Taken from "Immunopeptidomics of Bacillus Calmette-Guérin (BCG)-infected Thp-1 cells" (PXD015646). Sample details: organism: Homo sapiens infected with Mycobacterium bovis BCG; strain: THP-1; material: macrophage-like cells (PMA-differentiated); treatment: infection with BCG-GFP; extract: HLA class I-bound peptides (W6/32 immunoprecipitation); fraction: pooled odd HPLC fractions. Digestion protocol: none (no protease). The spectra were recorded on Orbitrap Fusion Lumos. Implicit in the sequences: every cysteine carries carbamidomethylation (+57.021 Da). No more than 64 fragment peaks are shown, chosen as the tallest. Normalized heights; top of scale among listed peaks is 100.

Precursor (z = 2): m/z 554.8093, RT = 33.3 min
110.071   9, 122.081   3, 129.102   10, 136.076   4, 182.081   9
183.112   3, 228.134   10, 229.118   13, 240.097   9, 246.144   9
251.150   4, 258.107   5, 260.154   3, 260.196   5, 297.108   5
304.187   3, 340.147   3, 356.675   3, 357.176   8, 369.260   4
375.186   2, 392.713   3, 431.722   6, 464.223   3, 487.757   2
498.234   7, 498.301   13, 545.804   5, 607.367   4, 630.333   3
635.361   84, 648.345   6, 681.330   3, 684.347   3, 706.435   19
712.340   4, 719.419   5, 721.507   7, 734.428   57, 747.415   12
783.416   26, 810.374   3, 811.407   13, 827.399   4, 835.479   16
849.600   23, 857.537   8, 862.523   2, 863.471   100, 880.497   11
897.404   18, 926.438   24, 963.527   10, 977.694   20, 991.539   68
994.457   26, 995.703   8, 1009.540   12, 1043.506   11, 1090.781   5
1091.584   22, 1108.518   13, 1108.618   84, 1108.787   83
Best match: RVIEHVEQV (99%)
Theoretical neutral mass: 1107.6037 Da; Precursor mass error: +0.4 ppm; Share of listed intensity explained: 36%; Bonds covered: 5 of 8; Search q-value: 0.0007; Residues whose order the peaks leave open: R1-I3, Q8-V9
Peak annotations:
110.071: imm H
228.134: y2-H2O
229.118: y2-NH3
246.144: y2
357.176: y3-H2O
369.260: b3
375.186: y3
487.757: b8-NH3²⁺
498.301: b4
545.804: precursor-H2O²⁺
607.367: a5
635.361: b5
706.435: a6
734.428: b6
835.479: a7
863.471: b7